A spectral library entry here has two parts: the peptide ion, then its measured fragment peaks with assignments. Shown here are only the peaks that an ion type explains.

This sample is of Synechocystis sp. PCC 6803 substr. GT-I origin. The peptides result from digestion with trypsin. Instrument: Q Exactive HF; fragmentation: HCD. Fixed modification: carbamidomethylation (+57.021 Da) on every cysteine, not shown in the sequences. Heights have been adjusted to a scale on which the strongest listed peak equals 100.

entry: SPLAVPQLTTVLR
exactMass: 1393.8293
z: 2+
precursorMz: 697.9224
masses: [157.097, 175.119, 183.149, 185.092, 185.128, 211.144, 226.118, 280.166, 282.181, 298.176, 341.219, 351.203, 369.213, 381.249, 440.287, 450.272, 464.285, 468.282, 702.453, 830.512, 927.563, 1026.630, 1097.668, 1210.753]
heights: [6, 4, 3, 8, 2, 5, 2, 6, 7, 17, 5, 4, 44, 3, 11, 4, 7, 14, 3, 2, 100, 13, 10, 4]
assignment: ["a2", "y1", "internal-PL-28", "b2", "internal-LA", "internal-PL", "internal-PQ", "b3-18", "internal-PLA", "b3", "a4", "b4-18", "b4", "internal-PLAV", "a5", "b5-18", "y8^2", "b5", "y6", "y7", "y8", "y9", "y10", "y11"]
Confidence: 99%

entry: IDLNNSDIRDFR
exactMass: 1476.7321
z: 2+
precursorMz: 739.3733
masses: [175.119, 201.123, 229.119, 305.161, 322.187, 342.203, 385.220, 437.214, 576.290, 616.806, 625.318, 682.832, 689.374, 706.400, 730.368, 730.862, 772.347, 891.433, 1005.475, 1119.516, 1139.538, 1156.560, 1303.622]
heights: [8, 3, 5, 3, 100, 2, 3, 2, 2, 4, 43, 4, 2, 9, 5, 10, 3, 2, 3, 3, 2, 50, 2]
assignment: ["y1", "a2", "b2", "y2-17", "y2", "b3", "internal-DIR", "y3", "y4-17", "y10-17^2", "y10^2", "y11^2", "y5-17", "y5", "precursor-18^2", "precursor-17^2", "b7", "y7-17", "y8-17", "y9-17", "b10-17", "b10", "b11"]
Confidence: 99%

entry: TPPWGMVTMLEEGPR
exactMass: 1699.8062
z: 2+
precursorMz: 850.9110
masses: [159.092, 171.113, 173.129, 199.108, 201.124, 278.150, 284.140, 296.160, 329.193, 341.163, 458.236, 700.361, 751.861, 769.372, 800.387, 932.450, 1031.519, 1162.560, 1219.581, 1405.662, 1502.714]
heights: [11, 62, 18, 25, 12, 7, 8, 8, 9, 7, 7, 7, 20, 7, 100, 30, 22, 13, 43, 23, 91]
assignment: ["Imm-W", "a2", "internal-VT-28", "b2", "internal-VT", "b3-18", "internal-PW", "b3", "y3", "internal-PWG", "y4", "y6", "y13^2", "b7", "y14^2", "y8", "y9", "y10", "y11", "y12", "y13"]
Confidence: 99%

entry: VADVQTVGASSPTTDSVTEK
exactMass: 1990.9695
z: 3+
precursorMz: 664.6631
masses: [143.118, 171.113, 187.108, 199.108, 228.134, 258.145, 286.140, 311.172, 329.182, 357.214, 377.203, 385.207, 480.238, 489.243, 563.303, 596.303, 614.315, 678.330, 695.369, 713.382, 770.404, 779.377, 880.426, 910.462, 959.472, 977.479, 1064.511, 1133.530, 1151.544, 1261.588, 1279.601]
heights: [19, 38, 9, 15, 10, 9, 36, 11, 9, 15, 19, 11, 9, 73, 16, 21, 20, 15, 12, 13, 9, 39, 37, 7, 17, 100, 11, 7, 14, 8, 19]
assignment: ["a2", "b2", "internal-SV", "internal-PT", "internal-VQ", "a3", "b3", "internal-VQT-18", "internal-VQT", "a4", "y3", "b4", "y9-18^2", "y9^2", "y5", "b6-18", "b6", "y6", "b7-18", "b7", "b8", "y7", "y8", "b10-18", "y9-18", "y9", "y10", "y11-18", "y11", "y13-18", "y13"]
Confidence: 99%

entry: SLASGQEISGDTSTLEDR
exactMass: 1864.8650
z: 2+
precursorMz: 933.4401
masses: [159.076, 173.129, 175.119, 186.087, 201.124, 258.108, 272.160, 273.119, 290.146, 315.130, 341.182, 344.156, 359.192, 402.162, 419.188, 515.247, 526.262, 532.273, 544.273, 633.320, 655.305, 673.315, 720.352, 768.389, 786.399, 821.400, 936.427, 993.448, 1062.470, 1080.481, 1193.565, 1304.597, 1322.608, 1450.667, 1507.687, 1594.718, 1665.758]
heights: [4, 18, 11, 4, 25, 4, 13, 7, 10, 5, 3, 5, 5, 10, 10, 5, 4, 6, 4, 5, 11, 13, 8, 4, 4, 20, 8, 35, 5, 100, 42, 5, 29, 6, 14, 10, 5]
assignment: ["internal-AS", "a2", "y1", "internal-GQ", "b2", "internal-QE", "b3", "y2-17", "y2", "internal-GQE", "b4-18", "internal-ASGQ", "b4", "y3-17", "y3", "y4-17", "b6-18", "y4", "b6", "y5", "b7-18", "b7", "y6", "b8-18", "b8", "y7", "y8", "y9", "y10-18", "y10", "y11", "y12-18", "y12", "y13", "y14", "y15", "y16"]
Confidence: 99%